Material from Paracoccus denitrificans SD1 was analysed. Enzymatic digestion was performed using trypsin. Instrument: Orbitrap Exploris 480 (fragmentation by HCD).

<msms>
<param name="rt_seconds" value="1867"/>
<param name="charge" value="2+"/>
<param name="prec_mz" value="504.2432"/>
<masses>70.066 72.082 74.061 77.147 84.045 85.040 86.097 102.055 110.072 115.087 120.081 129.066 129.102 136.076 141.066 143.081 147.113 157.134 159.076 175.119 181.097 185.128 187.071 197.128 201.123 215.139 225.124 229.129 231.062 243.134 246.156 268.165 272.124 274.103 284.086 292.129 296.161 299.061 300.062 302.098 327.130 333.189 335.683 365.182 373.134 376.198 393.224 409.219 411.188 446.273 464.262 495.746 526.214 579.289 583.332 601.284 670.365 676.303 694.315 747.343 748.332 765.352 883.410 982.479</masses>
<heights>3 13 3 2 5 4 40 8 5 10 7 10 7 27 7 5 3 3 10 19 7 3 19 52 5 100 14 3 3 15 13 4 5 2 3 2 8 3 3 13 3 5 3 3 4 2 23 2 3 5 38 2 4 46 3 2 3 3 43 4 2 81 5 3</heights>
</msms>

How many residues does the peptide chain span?
Peptide length = 9 residues.

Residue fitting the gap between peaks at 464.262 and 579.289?
The gap is 115.027, which matches aspartate (D), residue mass 115.027.

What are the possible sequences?
#1 EIADDAFAR (confident, 99%)

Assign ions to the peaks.
84.045 [imm. E-H2O], 86.097 [imm. L/I], 102.055 [a1], 120.081 [imm. F], 157.134 [int. IA-CO], 159.076 [int. AD-CO], 175.119 [y1], 185.128 [int. IA], 187.071 [int. AD], 215.139 [a2], 225.124 [b2-H2O], 229.129 [y2-NH3], 231.062 [int. DD], 243.134 [b2], 246.156 [y2], 296.161 [b3-H2O], 302.098 [int. ADD], 373.134 [int. ADDA], 376.198 [y3-NH3], 393.224 [y3], 411.188 [b4-H2O], 464.262 [y4], 526.214 [b5-H2O], 579.289 [y5], 676.303 [y6-H2O], 694.315 [y6], 747.343 [y7-H2O], 748.332 [y7-NH3], 765.352 [y7]
Probably co-isolated: YQETGDFSHLGTR, 3+, precursor 504.23. Ions: 292.129 [b2], 333.189 [y3], 446.273 [y4], 583.332 [y5], 670.365 [y6]